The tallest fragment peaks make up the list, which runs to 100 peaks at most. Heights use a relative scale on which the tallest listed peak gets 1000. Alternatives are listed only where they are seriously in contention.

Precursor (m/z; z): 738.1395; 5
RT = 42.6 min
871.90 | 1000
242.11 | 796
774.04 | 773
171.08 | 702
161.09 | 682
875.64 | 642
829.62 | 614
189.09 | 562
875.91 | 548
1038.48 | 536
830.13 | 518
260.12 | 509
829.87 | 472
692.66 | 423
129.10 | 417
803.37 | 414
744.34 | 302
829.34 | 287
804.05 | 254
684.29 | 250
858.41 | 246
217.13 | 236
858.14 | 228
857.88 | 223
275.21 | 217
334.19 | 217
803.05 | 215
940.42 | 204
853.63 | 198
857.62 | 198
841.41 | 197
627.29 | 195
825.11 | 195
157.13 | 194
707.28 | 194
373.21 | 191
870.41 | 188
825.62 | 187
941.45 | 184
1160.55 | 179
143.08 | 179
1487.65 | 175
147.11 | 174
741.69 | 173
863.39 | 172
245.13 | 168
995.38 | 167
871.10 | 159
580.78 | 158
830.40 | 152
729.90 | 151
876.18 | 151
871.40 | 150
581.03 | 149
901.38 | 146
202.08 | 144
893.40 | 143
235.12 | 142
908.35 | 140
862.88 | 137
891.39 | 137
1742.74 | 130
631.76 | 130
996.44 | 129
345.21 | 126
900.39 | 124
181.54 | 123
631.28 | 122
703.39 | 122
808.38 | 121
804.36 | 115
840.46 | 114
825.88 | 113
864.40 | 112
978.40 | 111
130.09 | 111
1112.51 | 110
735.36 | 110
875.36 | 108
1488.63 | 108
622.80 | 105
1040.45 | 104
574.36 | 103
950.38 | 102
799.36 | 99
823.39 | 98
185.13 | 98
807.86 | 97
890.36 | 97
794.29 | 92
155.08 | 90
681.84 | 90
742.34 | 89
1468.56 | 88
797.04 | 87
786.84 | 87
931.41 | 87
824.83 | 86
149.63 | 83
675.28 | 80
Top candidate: TSALSDKSC(+57.02)ESNSPFPVHPGTPEC(+57.02)C(+57.02)THEGLEKK
Estimated confidence: almost certain, 99%
Not ruled out: none
Elemental formula: C153H240N44O56S3 | Precursor mass error: +4.4 ppm | Intensity explained: 50% | Bond coverage: 16 of 32 | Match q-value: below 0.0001 | From protein: Vitamin D-binding protein (GC, Q3MHN5) | Position in protein: 88-120 | Protein's organism: Bos taurus | Neutral mass: 3685.661 Da | Order not fixed by the main ion series: T1-S2, S5-N12, P16-V17, P19-T21, P22-E23, C24-T26, G29-E31
What each peak is: y1 = 147.11, y2 = 275.21, y5 = 574.36, y6 = 703.39, y7 = 840.46, y10(2+) = 631.28, y12 = 1487.65, y12(2+) = 744.34, y15(2+) = 871.90, y16(2+) = 940.42, y16(3+) = 627.29, y18(2+) = 1038.48, y18(3+) = 692.66, y19(3+) = 741.69, y20(2+) = 1160.55, y20(3+) = 774.04, y21(3+) = 803.05, b2 = 189.09, b3 = 260.12, b4 = 373.21, b13(2+) = 684.29, y1-H2O = 129.10, y1-NH3 = 130.09, y15-H2O(2+) = 862.88, y15-NH3(2+) = 863.39, y16-H2O(2+) = 931.41, b2-H2O = 171.08, b3-H2O = 242.11, b12-H2O(2+) = 631.76, b13-H2O(2+) = 675.28, a2 = 161.09, internal-PG = 155.08, internal-AL-CO = 157.13, internal-AL = 185.13, internal-SN = 202.08, internal-PF-CO = 217.13, internal-HP = 235.12, internal-PF = 245.13, internal-PVH = 334.19

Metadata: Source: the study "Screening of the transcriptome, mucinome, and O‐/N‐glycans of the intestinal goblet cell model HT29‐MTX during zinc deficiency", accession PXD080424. Sample species: Homo sapiens. Digestion was done with trypsin. The measurements used Orbitrap Eclipse as the mass spectrometer and HCD for fragmentation.